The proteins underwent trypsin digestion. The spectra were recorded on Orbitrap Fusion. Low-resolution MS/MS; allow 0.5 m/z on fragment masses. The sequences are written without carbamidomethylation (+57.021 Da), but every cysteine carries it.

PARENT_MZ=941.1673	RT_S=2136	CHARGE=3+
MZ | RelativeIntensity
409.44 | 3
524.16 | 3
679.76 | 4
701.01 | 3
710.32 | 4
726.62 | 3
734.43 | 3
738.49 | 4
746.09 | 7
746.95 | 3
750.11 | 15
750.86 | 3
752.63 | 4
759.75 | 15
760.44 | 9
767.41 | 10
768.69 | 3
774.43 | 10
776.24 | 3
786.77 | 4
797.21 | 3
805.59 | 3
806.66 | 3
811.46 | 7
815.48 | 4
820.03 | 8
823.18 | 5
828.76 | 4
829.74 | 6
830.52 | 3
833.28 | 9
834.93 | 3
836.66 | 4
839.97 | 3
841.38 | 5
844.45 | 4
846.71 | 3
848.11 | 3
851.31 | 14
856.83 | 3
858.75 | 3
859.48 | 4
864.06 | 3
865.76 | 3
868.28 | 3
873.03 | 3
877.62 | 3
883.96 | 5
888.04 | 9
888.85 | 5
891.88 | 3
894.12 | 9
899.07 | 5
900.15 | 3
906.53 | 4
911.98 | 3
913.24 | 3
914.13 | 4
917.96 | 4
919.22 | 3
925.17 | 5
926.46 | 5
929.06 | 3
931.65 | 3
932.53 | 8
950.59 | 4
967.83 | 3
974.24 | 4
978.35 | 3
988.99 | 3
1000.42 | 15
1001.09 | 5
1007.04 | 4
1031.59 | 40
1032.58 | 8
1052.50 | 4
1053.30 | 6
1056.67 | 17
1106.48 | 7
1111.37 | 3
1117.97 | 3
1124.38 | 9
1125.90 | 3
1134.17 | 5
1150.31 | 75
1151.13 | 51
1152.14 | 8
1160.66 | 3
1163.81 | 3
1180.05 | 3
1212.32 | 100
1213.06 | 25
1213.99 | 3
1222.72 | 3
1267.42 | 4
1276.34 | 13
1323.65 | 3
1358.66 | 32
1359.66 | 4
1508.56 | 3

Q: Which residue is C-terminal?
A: Arginine, R.

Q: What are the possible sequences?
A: AAQQPDVLTTGAGIPIGDKLNIM(ox)TAGPR
Match confidence: 99%

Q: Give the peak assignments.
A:
710.32  b7
750.11  y14++
767.41  b16++
851.31  y25+++
888.04  y26-H2O+++
894.12  y26+++
899.07  y18++
1000.42  y20++
1056.67  y21++
1163.81  y23++
1212.32  y24++
1276.34  y25++
1323.65  b14

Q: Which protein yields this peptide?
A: Catalase (CAT, F7D854), residues 56 to 83.

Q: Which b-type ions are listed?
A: b7, b14 and b16.

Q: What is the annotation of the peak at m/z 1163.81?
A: The peak at m/z 1163.81 comes from y23++, that is, the last 23 residues (DVLTTGAGIPIGDKLNIMTAGPR), charge 2+.

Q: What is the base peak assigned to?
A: The m/z 1212.32 peak is y24++, meaning the last 24 residues (PDVLTTGAGIPIGDKLNIMTAGPR), charge 2+.